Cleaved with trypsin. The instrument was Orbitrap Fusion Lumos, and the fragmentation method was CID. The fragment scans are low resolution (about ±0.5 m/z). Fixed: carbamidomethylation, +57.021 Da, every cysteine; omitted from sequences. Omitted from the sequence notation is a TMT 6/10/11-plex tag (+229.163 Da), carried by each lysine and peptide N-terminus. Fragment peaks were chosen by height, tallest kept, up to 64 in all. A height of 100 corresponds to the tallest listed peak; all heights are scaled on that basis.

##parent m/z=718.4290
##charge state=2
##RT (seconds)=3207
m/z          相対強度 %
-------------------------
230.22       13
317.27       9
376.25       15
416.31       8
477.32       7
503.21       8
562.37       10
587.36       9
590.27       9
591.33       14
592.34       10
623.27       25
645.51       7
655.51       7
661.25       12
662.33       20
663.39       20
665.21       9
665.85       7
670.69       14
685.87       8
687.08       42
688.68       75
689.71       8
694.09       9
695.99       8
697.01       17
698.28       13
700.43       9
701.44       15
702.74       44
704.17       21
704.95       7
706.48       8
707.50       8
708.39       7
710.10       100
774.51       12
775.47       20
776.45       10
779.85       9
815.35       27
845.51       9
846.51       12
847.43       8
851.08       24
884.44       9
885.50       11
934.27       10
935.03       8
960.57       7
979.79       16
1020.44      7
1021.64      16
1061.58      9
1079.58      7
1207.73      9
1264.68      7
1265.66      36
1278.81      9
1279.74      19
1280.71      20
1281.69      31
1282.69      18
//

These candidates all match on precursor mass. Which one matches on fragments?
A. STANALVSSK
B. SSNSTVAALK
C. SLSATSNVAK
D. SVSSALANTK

Answer: D, SVSSALANTK. A count of matched b and y ions gives 2 for A, 4 for B, 4 for C and 14 for D.

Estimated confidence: secure
Marked peaks: 376.25 = y1, 477.32 = y2, 591.33 = y3, 662.33 = y4, 775.47 = y5, 846.51 = y6, 1020.44 = y8, 317.27 = b1, 416.31 = b2, 503.21 = b3, 590.27 = b4, 661.25 = b5, 774.51 = b6, 845.51 = b7, 645.51 = y4-NH3, 562.37 = a4, 776.45 = y5 M+1, 847.43 = y6 M+1